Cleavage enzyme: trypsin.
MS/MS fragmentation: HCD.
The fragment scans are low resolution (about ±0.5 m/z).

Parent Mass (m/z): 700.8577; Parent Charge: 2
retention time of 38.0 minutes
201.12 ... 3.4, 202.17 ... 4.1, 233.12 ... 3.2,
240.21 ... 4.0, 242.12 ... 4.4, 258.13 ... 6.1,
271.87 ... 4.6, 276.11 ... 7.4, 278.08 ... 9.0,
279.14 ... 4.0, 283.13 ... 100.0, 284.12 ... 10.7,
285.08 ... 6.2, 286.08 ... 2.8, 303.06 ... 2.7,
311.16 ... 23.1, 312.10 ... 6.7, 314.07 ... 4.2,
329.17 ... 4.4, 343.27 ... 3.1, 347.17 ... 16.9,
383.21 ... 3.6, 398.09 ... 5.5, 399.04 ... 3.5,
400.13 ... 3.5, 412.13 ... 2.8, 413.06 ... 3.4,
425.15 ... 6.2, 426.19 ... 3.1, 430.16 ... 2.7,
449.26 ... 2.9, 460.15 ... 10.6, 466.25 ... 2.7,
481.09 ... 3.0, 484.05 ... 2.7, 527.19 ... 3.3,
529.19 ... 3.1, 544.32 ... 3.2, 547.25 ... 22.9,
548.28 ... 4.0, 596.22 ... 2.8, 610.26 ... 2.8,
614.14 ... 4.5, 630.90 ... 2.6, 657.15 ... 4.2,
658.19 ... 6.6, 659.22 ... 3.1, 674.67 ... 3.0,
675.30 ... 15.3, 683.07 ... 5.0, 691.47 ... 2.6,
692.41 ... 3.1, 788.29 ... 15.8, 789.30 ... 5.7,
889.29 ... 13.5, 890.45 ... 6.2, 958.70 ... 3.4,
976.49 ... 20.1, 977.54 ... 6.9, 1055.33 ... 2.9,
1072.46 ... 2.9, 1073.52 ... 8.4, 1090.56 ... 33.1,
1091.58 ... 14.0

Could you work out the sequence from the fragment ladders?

A precursor at m/z 700.8577 with charge 2+ means a neutral mass of 1399.701 Da.

From a start of water plus a proton (19.018), the y ions read from the C-terminal end:
y2 276.11: +257.09 = maybe A + W, or C(+57.02) + P, or E + K/Q, or R + T; order not shown
y3 347.17: +71.06 = A
y4 460.15: +112.98 = L/I
y5 547.25: +87.10 = S
y6 675.30: +128.05 = K/Q
y7 788.29: +112.99 = L/I
y8 889.29: +101.00 = T
y9 976.49: +87.20 = S
y10 1090.56: +114.07 = N
Going from the last y ion to the whole peptide (MH+): 310.15 = maybe F + Y, or M(+15.99) + Y; order not shown

Starting from a proton (1.007), the b series reads from the N-terminus:
b2 311.16: +310.15 = maybe F + Y, or M(+15.99) + Y; order not shown
b3 425.15: +113.99 = N

Reading, N- to C-terminus: <gap 310.15>NSTL(K/Q)SLA<gap 257.09> (unresolved stretches are given as masses). Mass does not tell L from I, so L stands for either.

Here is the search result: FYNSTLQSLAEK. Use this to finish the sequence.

310.15 = FY (calculated 310.132)
257.09 = EK (calculated 257.138)
Its calculated mass is 1399.698 Da, and the precursor gives 1399.701.

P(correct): 0.99
Assignments: 276.11 [y2 +EK], 347.17 [y3 +A], 460.15 [y4 +L], 547.25 [y5 +S], 675.30 [y6 +Q], 788.29 [y7 +L], 889.29 [y8 +T], 976.49 [y9 +S], 1090.56 [y10 +N], 311.16 [b2 +FY], 425.15 [b3 +N], 258.13 [y2-H2O], 529.19 [y5-H2O], 1072.46 [y10-H2O], 1073.52 [y10-NH3], 596.22 [b5-NH3], 283.13 [a2], 548.28 [y5 13C], 789.30 [y7 13C], 890.45 [y8 13C], 977.54 [y9 13C], 1091.58 [y10 13C]